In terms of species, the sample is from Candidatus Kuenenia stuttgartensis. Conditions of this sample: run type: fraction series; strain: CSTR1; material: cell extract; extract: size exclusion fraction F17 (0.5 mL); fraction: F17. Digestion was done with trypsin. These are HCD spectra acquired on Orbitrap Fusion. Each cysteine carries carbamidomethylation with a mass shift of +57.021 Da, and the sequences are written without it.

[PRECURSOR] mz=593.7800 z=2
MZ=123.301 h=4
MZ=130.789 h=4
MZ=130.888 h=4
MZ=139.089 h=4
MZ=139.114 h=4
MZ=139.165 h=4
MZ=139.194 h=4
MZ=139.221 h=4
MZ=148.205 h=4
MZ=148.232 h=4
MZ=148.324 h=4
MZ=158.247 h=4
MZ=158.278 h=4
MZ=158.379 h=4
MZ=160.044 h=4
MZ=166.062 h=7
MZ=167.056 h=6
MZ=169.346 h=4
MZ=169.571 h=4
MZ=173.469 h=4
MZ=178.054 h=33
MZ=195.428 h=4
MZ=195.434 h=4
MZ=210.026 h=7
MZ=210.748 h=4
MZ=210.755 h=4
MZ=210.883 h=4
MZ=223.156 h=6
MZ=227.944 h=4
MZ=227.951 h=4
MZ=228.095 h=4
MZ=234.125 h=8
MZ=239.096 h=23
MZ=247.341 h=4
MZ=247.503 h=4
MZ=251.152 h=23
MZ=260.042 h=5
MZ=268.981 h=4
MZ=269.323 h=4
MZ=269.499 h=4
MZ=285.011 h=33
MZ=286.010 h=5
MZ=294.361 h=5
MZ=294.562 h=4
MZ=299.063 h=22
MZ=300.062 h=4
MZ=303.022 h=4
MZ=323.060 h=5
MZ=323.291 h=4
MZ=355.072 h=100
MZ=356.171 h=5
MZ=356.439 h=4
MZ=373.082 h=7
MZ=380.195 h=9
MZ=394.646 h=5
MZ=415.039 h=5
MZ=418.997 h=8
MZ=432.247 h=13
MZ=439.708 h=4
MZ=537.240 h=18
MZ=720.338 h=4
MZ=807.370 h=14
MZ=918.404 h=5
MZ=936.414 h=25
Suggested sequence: LHESGACPSTK
Chance of being right: 0.99
Chemical formula: C48H79N15O18S; Explained intensity: 21%; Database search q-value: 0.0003; From protein: Serine hydroxymethyltransferase (glyA, A0A2C9CE24); Neutral mass: 1185.545 Da; Order not shown by the fragments: G5-C7, P8-K11
Matched peaks: a2 at 223.156, b2 at 251.152, b3 at 380.195, y4 at 432.247, y10++ at 537.240, y7 at 720.338, y8 at 807.370, y9-H2O at 918.404, y9 at 936.414